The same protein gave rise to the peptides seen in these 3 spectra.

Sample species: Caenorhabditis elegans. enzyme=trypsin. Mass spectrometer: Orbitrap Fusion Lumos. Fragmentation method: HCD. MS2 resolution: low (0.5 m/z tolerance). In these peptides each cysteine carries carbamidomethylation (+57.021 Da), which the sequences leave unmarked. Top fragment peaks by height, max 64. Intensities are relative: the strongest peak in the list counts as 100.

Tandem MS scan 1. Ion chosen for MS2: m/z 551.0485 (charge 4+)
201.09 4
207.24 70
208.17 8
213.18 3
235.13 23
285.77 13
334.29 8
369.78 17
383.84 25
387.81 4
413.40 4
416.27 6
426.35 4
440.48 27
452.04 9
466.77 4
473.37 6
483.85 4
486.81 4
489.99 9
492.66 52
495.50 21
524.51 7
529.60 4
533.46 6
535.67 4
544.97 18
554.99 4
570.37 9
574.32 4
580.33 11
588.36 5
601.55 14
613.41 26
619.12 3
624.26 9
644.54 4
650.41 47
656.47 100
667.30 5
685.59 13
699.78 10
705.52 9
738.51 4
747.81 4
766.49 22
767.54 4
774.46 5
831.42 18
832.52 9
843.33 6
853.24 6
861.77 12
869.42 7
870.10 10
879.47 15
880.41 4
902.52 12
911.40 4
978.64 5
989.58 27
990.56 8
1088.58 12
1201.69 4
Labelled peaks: [(473.37, "y4"), (588.36, "y5"), (774.46, "y6"), (387.81, "y6(2+)"), (831.42, "y7"), (416.27, "y7(2+)"), (902.52, "y8"), (452.04, "y8(2+)"), (989.58, "y9"), (495.50, "y9(2+)"), (1088.58, "y10"), (544.97, "y10(2+)"), (1201.69, "y11"), (601.55, "y11(2+)"), (699.78, "y13(2+)"), (624.26, "y17(3+)"), (656.47, "y18(3+)"), (235.13, "b2"), (650.41, "b12(2+)"), (978.64, "b18(2+)"), (570.37, "y5-18"), (705.52, "b14-18(2+)"), (207.24, "a2"), (832.52, "y7 M+1"), (990.56, "y9 M+1")]
Match: FSPSNRDPVIVSAGWDKVVK
Confidence: 0.99

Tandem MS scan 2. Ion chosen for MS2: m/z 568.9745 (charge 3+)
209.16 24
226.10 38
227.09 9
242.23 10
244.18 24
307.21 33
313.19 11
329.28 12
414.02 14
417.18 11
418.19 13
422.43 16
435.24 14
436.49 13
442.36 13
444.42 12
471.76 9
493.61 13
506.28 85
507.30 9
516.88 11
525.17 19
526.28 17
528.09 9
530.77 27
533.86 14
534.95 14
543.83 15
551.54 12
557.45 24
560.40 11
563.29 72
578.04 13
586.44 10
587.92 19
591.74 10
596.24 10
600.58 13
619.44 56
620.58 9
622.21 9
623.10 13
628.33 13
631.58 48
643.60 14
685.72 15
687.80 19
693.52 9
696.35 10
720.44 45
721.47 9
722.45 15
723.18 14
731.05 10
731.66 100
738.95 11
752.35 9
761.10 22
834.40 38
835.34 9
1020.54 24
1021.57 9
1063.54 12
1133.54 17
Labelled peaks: [(307.21, "y2"), (435.24, "y3"), (506.28, "y4"), (619.44, "y5"), (720.44, "y6"), (834.40, "y7"), (1020.54, "y8"), (1133.54, "y9"), (631.58, "y10(2+)"), (731.66, "y12(2+)"), (244.18, "b2"), (444.42, "b4"), (436.49, "b7(2+)"), (493.61, "b8(2+)"), (543.83, "b9(2+)"), (600.58, "b10(2+)"), (226.10, "b2-18"), (313.19, "b3-18"), (534.95, "b9-18(2+)"), (418.19, "y3-17 or y7(2+)"), (563.29, "parent-18(3+)"), (507.30, "y4 M+1"), (620.58, "y5 M+1"), (721.47, "y6 M+1"), (835.34, "y7 M+1"), (1021.57, "y8 M+1")]
Match: DKSIKLWNTLAQCK
Confidence: 0.99

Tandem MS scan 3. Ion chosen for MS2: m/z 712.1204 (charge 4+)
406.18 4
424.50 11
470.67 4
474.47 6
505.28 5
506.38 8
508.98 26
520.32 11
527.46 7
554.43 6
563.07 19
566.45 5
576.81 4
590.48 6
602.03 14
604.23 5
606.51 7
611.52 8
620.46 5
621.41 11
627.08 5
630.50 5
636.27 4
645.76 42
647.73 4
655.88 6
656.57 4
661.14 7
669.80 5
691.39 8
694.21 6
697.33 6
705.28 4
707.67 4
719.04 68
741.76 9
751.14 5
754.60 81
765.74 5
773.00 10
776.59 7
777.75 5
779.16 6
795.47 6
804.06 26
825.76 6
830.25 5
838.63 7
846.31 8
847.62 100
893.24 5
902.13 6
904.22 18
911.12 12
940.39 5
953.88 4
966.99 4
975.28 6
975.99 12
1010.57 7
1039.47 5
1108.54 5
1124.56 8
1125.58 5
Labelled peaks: [(406.18, "y4"), (505.28, "y5"), (508.98, "y9(2+)"), (602.03, "y11(2+)"), (645.76, "y12(2+)"), (719.04, "y13(2+)"), (754.60, "y14(2+)"), (804.06, "y15(2+)"), (847.62, "y16(2+)"), (904.22, "y17(2+)"), (697.33, "b6"), (940.39, "b8"), (1039.47, "b9"), (520.32, "b9(2+)")]
Match: (pyro)-QFISHTKDVLSVAFSADNRQIVSGSR
Confidence: 0.99

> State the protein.
Small ribosomal subunit protein RACK1 (rack-1, Q21215).

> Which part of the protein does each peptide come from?
QFISHTKDVLSVAFSADNRQIVSGSR (106-131), DKSIKLWNTLAQCK (132-145), FSPSNRDPVIVSAGWDKVVK (162-181).

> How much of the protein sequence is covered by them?
The peptides include 60 of the 325 residues of the protein (18%).